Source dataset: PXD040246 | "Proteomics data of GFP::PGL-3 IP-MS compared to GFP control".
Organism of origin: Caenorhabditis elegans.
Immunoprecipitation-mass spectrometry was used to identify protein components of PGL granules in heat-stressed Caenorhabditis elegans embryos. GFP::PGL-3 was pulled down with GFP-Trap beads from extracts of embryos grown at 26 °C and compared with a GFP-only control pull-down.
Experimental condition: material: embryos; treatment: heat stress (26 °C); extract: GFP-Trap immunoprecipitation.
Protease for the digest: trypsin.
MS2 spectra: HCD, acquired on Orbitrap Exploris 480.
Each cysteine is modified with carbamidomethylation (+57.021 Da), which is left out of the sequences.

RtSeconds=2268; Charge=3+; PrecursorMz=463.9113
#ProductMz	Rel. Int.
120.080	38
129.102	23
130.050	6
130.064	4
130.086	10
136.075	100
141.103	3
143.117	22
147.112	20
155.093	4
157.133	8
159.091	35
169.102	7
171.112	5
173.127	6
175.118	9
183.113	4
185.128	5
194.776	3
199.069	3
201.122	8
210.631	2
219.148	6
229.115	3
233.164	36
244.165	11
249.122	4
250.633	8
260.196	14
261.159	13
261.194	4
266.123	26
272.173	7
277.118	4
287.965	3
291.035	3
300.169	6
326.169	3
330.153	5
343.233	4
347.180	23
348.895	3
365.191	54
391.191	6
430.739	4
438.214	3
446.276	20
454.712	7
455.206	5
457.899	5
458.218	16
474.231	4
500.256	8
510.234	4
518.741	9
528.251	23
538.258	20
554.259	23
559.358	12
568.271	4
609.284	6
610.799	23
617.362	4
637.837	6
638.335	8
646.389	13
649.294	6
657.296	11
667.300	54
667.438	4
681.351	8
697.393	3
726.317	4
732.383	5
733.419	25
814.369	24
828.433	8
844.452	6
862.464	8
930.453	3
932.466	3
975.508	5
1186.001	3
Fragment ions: 147.11 = y1, 260.20 = y2, 446.28 = y3, 559.36 = y4, 646.39 = y5, 733.42 = y6, 862.46 = y7, 266.12 = b2, 365.19 = b3, 528.25 = b4, 657.30 = b5, 129.10 = y1-H2O, 130.09 = y1-NH3, 844.45 = y7-H2O, 347.18 = b3-H2O, 726.32 = b6-H2O, 500.26 = a4, 173.13 = int SL-CO, 183.11 = int SL-H2O, 201.12 = int SL, 272.17 = int LW-CO, 300.17 = int LW, 474.23 = int SSLW, 136.08 = imm Y, 159.09 = imm W
Best hit: HQVYESSLWLK (confidence 99%)
Chemical formula: C65H96N16O18
Theoretical neutral mass: 1388.7089 Da
Precursor mass error: +2.3 ppm
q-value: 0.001
Protein match: RNA polymerase-associated protein CTR9 (ctr-9, Q03560)
Location: 574-584
Protein's organism: Caenorhabditis elegans
Precursor neutral mass: 1388.712 Da
Order not shown by the fragments: H1-Q2